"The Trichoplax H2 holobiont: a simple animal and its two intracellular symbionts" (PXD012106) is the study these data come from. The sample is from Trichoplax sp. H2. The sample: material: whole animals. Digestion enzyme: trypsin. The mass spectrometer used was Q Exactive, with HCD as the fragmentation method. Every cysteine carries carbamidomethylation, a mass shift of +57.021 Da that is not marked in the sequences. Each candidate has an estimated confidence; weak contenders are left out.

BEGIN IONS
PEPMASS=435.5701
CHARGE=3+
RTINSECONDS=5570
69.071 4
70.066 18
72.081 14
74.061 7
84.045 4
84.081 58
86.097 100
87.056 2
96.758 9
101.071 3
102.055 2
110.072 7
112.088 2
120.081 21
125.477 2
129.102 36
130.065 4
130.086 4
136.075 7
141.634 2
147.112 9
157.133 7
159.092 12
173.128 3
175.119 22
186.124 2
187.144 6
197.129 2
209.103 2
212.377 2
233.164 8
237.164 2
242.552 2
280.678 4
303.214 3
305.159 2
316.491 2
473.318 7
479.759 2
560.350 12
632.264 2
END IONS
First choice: KSDWDLSGIKR (prob. 99%)
Modifications: none | Intensity explained: 54% | Cleavages seen: 5 of 10 | Order not fixed by the main ion series: K1-D5, G8-I9
Peak identities: 175.12 is y1, 303.21 is y2, 473.32 is y4, 237.16 is y4(2+), 560.35 is y5, 280.68 is y5(2+), 632.26 is b5, 84.08 is immonium K-NH3, 86.10 is immonium L/I, 112.09 is immonium R-NH3, 159.09 is immonium W